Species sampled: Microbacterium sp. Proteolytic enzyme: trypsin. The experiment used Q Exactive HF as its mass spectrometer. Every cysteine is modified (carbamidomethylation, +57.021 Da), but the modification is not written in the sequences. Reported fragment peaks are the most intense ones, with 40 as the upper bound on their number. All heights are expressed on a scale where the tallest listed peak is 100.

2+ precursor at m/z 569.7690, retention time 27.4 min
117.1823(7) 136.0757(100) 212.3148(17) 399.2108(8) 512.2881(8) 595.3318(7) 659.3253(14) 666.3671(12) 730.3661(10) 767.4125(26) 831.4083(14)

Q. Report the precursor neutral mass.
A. With 1.00728 as the proton mass, (m/z − 1.00728) × 2 = 1137.523 Da.

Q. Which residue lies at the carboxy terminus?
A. Residue: arginine (R).

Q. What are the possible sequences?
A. SGYTAM[Oxidation]LSHR
Estimated confidence: good
Not ruled out: SGYTSMLSHR (speculative)

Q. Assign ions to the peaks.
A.
m/z 136.0757: imm(Y)
m/z 399.2108: y3+
m/z 512.2881: y4+
m/z 595.3318: y5-CH4SO+
m/z 659.3253: y5+
m/z 666.3671: y6-CH4SO+
m/z 730.3661: y6+
m/z 767.4125: y7-CH4SO+
m/z 831.4083: y7+

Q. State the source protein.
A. Phosphopyruvate hydratase (eno, A0ACD4B373, Microbacterium maritypicum), residues 355 to 364.